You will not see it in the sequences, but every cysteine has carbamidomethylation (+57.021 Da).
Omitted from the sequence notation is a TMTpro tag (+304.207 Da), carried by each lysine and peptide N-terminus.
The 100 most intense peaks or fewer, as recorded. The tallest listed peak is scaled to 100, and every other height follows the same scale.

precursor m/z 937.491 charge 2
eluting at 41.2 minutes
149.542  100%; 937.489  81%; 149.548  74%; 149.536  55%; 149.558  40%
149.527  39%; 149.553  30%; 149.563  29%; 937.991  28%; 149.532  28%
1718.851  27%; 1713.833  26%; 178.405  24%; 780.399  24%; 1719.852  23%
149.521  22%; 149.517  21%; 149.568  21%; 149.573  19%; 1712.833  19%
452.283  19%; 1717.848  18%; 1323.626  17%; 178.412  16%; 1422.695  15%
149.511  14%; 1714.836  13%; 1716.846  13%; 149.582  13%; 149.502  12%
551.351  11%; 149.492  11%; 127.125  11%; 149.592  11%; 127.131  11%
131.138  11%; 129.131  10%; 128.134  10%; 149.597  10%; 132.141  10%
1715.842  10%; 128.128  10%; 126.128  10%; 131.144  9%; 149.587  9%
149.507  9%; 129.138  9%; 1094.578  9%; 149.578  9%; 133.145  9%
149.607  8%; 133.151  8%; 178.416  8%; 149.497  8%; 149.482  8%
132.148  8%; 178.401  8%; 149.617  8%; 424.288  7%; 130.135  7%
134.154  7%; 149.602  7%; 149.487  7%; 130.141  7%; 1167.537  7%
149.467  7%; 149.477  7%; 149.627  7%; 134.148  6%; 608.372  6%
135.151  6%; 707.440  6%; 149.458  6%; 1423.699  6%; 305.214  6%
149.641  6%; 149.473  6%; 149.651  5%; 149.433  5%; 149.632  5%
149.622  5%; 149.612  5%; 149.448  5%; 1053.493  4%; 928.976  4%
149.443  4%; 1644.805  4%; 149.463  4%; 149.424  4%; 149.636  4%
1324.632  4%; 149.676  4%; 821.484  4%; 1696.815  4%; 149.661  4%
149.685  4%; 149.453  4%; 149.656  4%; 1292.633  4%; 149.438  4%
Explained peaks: reporter (126.13), reporter (127.13), reporter (127.13), reporter (128.13), reporter (128.13), reporter (129.13), reporter (129.14), reporter (130.14), reporter (130.14), reporter (131.14), reporter (131.14), reporter (132.14), reporter (132.15), reporter (133.15), reporter (133.15), reporter (134.15), reporter (134.15), reporter (135.15), tag ion (305.21), a1 (424.29), b1 (452.28), b2 (551.35), b3 (608.37), b4 (707.44), y7 (780.40), b5 (821.48), precursor-NH3²⁺ (928.98), precursor²⁺ (937.49), precursor²⁺ isotope (937.99), y10 (1053.49), b8 (1094.58), y11 (1167.54), y13 (1323.63), y13 isotope (1324.63), y14 (1422.70), y14 isotope (1423.70)
Potential peptides:
1. FVGVNASDINYSAGR 90%
Modifications: only the fixed ones | Calculated monoisotopic mass: 1872.9655 Da | Organism: Homo sapiens | Order taken from the database: A6-D8, I9-R15

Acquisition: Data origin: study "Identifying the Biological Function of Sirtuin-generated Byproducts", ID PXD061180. The sample originates from Homo sapiens. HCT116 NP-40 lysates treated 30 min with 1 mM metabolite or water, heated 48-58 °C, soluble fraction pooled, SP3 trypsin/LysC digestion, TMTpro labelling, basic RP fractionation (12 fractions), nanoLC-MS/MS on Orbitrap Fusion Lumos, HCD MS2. Experimental condition: strain: HCT116; material: cell lysate; extract: soluble fraction after 48-58 °C heat gradient; multiplexed treatments: water control, O-acetyl-ADP-ribose, ADP-ribose, nicotinamide, NAD, AMP (1 mM each). The digestion used trypsin. The fragmentation method was HCD, and the measurements were made on Orbitrap Fusion Lumos.